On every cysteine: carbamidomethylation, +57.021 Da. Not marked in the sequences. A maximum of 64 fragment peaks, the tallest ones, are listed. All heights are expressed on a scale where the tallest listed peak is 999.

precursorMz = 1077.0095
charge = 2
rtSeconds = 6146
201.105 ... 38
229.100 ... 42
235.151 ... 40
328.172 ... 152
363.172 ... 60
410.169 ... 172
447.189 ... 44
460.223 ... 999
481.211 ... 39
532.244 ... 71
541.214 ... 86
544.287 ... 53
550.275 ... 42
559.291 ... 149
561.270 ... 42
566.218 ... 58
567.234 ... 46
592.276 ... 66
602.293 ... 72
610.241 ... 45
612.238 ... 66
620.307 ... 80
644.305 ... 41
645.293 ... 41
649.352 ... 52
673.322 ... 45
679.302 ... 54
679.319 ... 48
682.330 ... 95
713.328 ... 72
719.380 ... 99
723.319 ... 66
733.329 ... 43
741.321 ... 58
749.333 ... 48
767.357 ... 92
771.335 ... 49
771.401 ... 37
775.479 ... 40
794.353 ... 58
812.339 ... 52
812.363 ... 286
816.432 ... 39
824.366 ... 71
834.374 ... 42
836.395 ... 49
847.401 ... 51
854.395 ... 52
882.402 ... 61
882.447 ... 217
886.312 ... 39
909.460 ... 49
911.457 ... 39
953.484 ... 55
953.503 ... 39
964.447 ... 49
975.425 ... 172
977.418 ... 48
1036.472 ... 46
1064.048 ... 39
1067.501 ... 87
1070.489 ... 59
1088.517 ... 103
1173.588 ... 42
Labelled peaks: 363.172 -> y3 +MVN, 460.223 -> y4 +P, 559.291 -> y5 +V, 964.447 -> y9, 410.169 -> b3 +DFF, 541.214 -> b4 +M, 741.321 -> b6 +SL, 812.363 -> b7 +A, 975.425 -> b8 +Y, 1088.517 -> b9 +I, 610.241 -> b5-H2O, 723.319 -> b6-H2O, 794.353 -> b7-H2O, 1070.489 -> b9-H2O, 713.328 -> a6, 201.105 -> int(PM-CO), 229.100 -> int(PM)
Sequence: DFFMSLAYITGGQYVPMVN
Conf.: moderate, 70%
Alternatives: DFFMSIAYITGGQYVPMVN (very low, 30%)
Mass alone cannot separate the I and L versions.

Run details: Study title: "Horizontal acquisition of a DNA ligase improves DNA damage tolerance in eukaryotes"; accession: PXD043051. The sample analysed here came from Adineta vaga. Proteins were cut into peptides with trypsin. MS instrument: timsTOF Pro.